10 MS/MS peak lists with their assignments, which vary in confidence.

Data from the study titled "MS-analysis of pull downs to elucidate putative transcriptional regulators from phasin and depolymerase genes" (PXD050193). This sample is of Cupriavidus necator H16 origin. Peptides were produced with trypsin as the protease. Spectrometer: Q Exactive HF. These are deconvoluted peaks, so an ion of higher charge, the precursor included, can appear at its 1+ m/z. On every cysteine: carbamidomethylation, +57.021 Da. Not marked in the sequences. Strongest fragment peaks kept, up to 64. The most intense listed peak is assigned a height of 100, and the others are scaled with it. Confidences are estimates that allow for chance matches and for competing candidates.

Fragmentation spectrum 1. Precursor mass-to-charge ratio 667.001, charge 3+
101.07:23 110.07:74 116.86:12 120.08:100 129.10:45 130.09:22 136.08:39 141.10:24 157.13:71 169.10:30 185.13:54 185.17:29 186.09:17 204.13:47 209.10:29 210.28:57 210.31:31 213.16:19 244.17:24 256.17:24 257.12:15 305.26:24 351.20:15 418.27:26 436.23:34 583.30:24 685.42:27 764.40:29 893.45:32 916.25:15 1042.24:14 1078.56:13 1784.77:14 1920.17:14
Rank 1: unknown
Measured neutral mass: 1997.981 Da

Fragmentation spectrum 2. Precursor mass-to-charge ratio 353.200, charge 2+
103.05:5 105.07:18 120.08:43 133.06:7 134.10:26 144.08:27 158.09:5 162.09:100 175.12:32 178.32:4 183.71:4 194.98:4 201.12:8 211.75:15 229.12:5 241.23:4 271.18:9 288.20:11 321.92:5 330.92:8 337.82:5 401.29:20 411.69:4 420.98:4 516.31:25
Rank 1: unidentified
Measured neutral mass: 704.385 Da

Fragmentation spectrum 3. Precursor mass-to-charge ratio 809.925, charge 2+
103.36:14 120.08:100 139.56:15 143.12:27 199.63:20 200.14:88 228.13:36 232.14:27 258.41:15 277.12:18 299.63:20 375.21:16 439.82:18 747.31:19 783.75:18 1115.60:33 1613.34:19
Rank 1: NLFEVTAEDIAALGR 0.75
Measured neutral mass: 1617.835 Da
Assignments: {"120.08": "immonium F", "200.14": "a(2)", "228.13": "b(2)", "232.14": "y(2)", "277.12": "internal FE", "375.21": "b(3)", "1115.60": "y(11)"}

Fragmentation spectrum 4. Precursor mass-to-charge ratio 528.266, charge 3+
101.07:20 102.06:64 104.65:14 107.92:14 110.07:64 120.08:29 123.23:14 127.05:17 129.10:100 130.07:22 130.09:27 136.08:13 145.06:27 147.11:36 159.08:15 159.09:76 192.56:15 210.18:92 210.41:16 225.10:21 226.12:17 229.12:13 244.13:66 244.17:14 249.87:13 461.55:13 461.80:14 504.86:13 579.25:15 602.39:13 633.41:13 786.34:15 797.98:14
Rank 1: not identified
Measured neutral mass: 1581.776 Da

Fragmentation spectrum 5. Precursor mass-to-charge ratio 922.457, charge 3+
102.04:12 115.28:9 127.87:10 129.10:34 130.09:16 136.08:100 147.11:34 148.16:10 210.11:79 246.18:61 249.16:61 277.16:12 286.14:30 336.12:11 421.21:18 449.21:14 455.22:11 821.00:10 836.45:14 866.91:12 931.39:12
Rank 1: IYDGLLETEVTEVQRGDM[Oxidation]PEIDVK 0.60
Measured neutral mass: 2764.349 Da
Assignments: {"129.10": "y(1)-H2O", "130.09": "y(1)-NH3", "136.08": "immonium Y", "147.11": "y(1)", "246.18": "y(2)", "249.16": "a(2)", "277.16": "b(2)", "286.14": "internal DGL", "336.12": "internal YDG", "449.21": "b(4)"}

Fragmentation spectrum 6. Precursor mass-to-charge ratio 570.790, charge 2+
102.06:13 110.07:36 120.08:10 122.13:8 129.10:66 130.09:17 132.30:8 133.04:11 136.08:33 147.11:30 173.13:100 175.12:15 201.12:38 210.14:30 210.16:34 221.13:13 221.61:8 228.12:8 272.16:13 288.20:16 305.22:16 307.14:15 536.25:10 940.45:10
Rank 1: SIAYGIASACK 0.90
Monoisotopic mass: 1139.5645 Da; Intensity explained: 61%; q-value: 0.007; From protein: Enoyl-[acyl-carrier-protein] reductase [NADH] (fabI1, Q0K919); Protein's organism: Cupriavidus necator; Measured neutral mass: 1139.565 Da; Residues the ladder does not order: S1-I2, Y4-I6, A7-A9
Assignments: {"129.10": "y(1)-H2O", "130.09": "y(1)-NH3", "133.04": "immonium C(cam)", "136.08": "immonium Y", "147.11": "y(1)", "173.13": "a(2)", "201.12": "b(2)", "272.16": "b(3)", "307.14": "y(2)", "536.25": "y(5)", "940.45": "y(9)"}

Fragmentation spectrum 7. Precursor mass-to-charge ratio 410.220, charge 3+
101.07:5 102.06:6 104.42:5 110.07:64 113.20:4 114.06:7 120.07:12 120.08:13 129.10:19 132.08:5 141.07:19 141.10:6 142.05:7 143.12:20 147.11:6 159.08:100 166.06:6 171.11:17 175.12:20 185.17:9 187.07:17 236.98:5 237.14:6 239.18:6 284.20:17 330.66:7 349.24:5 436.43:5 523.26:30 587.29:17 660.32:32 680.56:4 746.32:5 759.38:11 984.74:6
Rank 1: DAGLLVHGAGYR 0.85
Monoisotopic mass: 1227.6360 Da; Intensity explained: 65%; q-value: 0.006; From protein: 23S rRNA (uracil(1939)-C(5))-methyltransferase RlmD (rlmD, Q0K956); Protein's organism: Cupriavidus necator; Measured neutral mass: 1227.638 Da; Residues the ladder does not order: D1-A2, G3-L5, G8-Y11
Assignments: {"110.07": "immonium H", "143.12": "internal GL-CO", "159.08": "a(2)", "171.11": "internal GL", "175.12": "y(1)", "187.07": "b(2)", "237.14": "internal VH", "284.20": "internal GLL", "330.66": "y(6)^2", "523.26": "y(5)", "660.32": "y(6)", "759.38": "y(7)"}

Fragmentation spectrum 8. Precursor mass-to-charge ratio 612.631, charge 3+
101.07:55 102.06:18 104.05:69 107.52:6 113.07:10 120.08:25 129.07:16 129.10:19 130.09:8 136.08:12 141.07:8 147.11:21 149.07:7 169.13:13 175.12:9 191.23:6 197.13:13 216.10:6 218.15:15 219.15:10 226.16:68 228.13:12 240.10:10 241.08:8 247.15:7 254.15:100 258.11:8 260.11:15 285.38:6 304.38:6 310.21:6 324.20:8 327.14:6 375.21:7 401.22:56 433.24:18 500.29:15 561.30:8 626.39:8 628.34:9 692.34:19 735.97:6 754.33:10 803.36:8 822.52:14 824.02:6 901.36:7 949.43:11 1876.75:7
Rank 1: no reliable match
Measured neutral mass: 1834.871 Da

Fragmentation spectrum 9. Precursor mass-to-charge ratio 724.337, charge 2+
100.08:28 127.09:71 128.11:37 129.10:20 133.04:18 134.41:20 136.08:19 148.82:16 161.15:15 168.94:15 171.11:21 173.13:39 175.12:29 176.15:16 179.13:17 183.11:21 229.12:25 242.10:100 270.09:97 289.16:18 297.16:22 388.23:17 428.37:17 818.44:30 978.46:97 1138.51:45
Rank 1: not identified
Measured neutral mass: 1446.659 Da

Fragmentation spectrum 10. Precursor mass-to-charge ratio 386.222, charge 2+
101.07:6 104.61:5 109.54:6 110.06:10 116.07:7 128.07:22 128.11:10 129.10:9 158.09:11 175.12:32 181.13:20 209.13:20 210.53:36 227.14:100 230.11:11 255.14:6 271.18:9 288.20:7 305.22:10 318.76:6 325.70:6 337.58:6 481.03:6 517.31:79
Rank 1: no confident match
Measured neutral mass: 770.429 Da